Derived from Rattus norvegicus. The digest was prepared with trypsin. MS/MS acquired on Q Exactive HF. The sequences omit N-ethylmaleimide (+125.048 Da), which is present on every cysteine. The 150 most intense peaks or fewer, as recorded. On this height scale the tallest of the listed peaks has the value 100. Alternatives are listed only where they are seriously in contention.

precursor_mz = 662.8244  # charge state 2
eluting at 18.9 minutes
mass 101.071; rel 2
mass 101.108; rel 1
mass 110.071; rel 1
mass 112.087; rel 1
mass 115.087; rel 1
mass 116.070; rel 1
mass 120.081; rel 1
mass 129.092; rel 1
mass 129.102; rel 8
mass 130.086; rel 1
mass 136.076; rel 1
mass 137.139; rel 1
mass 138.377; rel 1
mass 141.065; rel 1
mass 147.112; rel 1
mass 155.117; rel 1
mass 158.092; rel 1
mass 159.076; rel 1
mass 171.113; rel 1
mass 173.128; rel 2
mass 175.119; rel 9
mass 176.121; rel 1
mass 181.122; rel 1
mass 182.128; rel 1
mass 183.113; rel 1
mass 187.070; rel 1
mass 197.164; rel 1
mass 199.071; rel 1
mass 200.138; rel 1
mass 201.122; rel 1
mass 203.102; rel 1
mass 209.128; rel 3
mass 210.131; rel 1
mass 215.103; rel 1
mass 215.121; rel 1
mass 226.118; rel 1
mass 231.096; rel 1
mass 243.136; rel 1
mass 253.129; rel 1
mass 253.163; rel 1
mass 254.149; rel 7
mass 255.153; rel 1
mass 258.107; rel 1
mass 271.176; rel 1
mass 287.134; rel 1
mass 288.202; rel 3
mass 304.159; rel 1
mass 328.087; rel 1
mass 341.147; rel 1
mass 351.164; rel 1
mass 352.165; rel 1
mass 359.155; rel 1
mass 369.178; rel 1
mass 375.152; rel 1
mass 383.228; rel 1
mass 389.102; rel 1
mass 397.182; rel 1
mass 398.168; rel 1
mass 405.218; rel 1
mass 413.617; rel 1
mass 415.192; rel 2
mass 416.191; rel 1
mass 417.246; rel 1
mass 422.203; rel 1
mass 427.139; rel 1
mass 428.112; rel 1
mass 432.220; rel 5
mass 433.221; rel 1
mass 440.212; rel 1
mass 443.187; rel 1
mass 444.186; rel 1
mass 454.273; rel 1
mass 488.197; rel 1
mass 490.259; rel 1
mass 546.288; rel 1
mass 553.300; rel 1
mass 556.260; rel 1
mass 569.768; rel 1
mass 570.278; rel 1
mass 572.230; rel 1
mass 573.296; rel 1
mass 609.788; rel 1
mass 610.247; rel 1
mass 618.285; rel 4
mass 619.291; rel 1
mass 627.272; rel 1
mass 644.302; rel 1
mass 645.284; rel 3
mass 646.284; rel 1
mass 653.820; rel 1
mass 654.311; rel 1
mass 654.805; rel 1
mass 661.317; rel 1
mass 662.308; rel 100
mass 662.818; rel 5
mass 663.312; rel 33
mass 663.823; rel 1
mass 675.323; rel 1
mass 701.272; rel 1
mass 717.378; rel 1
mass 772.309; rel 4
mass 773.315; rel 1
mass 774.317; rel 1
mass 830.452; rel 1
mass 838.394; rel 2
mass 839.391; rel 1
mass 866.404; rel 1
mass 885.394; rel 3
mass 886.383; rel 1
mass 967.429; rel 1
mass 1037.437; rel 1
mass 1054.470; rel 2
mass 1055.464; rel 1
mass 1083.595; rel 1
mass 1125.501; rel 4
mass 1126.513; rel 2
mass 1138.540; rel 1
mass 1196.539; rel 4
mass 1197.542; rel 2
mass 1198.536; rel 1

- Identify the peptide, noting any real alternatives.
  KAASEYEEEIR [high, 99%]

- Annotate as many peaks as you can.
  101.108 = a1 | 112.087 = Imm-R-NH3 | 136.076 = Imm-Y | 158.092 = y1-NH3 | 175.119 = y1 | 176.121 = y1 M+1 | 182.128 = b2-H2O | 183.113 = b2-NH3 | 200.138 = b2 | 253.163 = b3-H2O | 254.149 = b3-NH3 | 255.153 = b3-NH3 M+1 | 271.176 = b3 | 288.202 = y2 | 359.155 = int AASE | 417.246 = y3 | 546.288 = y4 | 653.820 = precursor-H2O²⁺ | 654.311 = precursor-NH3²⁺ | 662.818 = precursor²⁺ | 675.323 = y5 | 838.394 = y6 | 839.391 = y6 M+1 | 967.429 = y7 | 1037.437 = b9 | 1054.470 = y8 | 1055.464 = y8 M+1 | 1125.501 = y9 | 1126.513 = y9 M+1 | 1196.539 = y10 | 1197.542 = y10 M+1 | 1198.536 = y10 M+2

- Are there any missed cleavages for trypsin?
  1 in total, after K1.